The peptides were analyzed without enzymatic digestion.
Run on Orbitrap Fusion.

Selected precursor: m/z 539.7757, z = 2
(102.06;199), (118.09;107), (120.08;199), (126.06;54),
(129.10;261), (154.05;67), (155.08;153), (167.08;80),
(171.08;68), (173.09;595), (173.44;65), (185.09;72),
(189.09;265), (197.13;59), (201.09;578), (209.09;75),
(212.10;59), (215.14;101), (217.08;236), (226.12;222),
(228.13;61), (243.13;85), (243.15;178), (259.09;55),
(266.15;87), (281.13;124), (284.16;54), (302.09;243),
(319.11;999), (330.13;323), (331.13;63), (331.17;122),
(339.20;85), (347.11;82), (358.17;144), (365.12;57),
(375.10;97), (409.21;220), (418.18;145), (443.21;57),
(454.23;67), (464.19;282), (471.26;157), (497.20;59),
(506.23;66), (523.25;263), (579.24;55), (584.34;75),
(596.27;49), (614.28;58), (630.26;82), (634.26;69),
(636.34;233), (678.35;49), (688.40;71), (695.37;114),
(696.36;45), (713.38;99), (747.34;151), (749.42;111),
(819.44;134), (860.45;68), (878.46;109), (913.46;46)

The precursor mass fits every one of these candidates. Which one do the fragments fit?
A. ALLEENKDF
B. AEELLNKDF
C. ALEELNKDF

Pick B, AEELLNKDF.

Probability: 99%
Fragment assignments: 409.21 -> y3, 523.25 -> y4, 636.34 -> y5, 749.42 -> y6, 878.46 -> y7, 201.09 -> b2, 330.13 -> b3, 443.21 -> b4, 913.46 -> b8, 506.23 -> y4-NH3, 860.45 -> y7-H2O, 173.09 -> a2, 358.17 -> int NKD, 471.26 -> int LNKD, 102.06 -> imm. E, 120.08 -> imm. F